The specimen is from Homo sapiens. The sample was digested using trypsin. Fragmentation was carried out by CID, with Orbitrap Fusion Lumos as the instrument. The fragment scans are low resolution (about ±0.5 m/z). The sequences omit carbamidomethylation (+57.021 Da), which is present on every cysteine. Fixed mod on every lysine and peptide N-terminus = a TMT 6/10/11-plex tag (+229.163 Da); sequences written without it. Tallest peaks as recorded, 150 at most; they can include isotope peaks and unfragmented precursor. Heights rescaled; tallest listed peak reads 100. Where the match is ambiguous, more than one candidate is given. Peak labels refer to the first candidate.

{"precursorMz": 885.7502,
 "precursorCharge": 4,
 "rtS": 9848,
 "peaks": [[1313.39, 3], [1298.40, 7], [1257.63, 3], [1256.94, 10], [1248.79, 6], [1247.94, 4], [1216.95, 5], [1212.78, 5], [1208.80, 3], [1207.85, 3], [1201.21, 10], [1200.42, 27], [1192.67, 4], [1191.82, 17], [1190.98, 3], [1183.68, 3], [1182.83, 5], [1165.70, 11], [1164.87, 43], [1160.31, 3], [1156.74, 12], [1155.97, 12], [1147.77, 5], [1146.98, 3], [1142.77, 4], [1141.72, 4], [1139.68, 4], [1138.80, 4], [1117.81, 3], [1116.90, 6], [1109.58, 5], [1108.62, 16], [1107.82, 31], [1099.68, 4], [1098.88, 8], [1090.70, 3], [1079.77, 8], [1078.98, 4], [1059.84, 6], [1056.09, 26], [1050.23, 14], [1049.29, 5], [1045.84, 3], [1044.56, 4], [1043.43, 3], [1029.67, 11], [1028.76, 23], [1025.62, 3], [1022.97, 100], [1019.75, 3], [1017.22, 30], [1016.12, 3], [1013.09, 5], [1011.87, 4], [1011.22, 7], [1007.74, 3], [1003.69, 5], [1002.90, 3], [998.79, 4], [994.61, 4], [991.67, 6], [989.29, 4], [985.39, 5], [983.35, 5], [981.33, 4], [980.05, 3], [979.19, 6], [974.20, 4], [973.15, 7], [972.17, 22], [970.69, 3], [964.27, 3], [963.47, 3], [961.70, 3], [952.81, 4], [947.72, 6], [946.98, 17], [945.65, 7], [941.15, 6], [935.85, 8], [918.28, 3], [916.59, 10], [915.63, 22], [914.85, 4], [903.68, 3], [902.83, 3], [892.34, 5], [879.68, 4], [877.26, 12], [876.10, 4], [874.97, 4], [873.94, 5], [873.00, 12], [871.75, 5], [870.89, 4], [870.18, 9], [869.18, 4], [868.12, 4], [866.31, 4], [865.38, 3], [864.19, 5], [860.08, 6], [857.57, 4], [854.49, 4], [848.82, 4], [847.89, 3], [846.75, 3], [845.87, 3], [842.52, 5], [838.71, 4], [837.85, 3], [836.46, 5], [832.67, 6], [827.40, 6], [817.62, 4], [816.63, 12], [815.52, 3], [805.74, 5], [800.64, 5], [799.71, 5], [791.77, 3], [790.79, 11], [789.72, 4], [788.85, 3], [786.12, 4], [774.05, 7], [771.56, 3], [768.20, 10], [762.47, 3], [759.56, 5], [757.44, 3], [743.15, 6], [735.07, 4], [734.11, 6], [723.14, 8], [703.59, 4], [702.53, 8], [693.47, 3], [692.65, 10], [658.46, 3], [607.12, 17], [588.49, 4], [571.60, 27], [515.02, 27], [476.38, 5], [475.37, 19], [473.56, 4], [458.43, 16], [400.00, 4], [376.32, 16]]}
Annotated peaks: nothing assigned
Best candidate: no reliable match
Observed mass: 3538.972 Da